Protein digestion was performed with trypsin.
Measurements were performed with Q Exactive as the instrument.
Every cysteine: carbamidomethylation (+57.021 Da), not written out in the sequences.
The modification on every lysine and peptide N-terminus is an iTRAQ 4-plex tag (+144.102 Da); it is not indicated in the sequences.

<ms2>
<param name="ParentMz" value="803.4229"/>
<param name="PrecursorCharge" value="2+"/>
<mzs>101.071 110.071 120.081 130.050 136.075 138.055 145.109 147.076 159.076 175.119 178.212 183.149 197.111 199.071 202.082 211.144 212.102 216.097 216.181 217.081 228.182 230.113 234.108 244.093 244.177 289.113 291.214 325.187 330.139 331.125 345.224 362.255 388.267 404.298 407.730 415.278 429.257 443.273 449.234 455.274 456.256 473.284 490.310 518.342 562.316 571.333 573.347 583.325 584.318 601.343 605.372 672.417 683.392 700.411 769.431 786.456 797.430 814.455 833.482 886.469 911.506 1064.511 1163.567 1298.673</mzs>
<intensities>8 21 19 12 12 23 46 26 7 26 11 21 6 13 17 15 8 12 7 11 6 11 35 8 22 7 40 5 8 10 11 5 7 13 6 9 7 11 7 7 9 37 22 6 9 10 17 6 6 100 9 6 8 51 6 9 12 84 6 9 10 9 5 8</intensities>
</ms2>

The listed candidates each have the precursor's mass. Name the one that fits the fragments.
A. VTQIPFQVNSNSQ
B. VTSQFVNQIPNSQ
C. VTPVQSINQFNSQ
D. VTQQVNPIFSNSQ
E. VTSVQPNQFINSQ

D.

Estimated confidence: 99%
Annotation:
m/z 147.076: y1
m/z 234.108: y2
m/z 244.177: b1
m/z 345.224: b2
m/z 473.284: b3
m/z 601.343: b4
m/z 700.411: b5
m/z 814.455: b6
m/z 911.506: b7
m/z 130.050: y1-NH3
m/z 216.097: y2-H2O
m/z 217.081: y2-NH3
m/z 330.139: y3-H2O
m/z 331.125: y3-NH3
m/z 455.274: b3-H2O
m/z 456.256: b3-NH3
m/z 583.325: b4-H2O
m/z 584.318: b4-NH3
m/z 797.430: b6-NH3
m/z 216.181: a1
m/z 573.347: a4
m/z 672.417: a5
m/z 786.456: a6
m/z 183.149: PI-CO internal
m/z 202.082: SN internal
m/z 211.144: PI internal
m/z 212.102: NP internal
m/z 230.113: TQ internal
m/z 289.113: SNS internal
m/z 325.187: NPI internal
m/z 101.071: Q immonium
m/z 120.081: F immonium
m/z 145.109: cleaved tag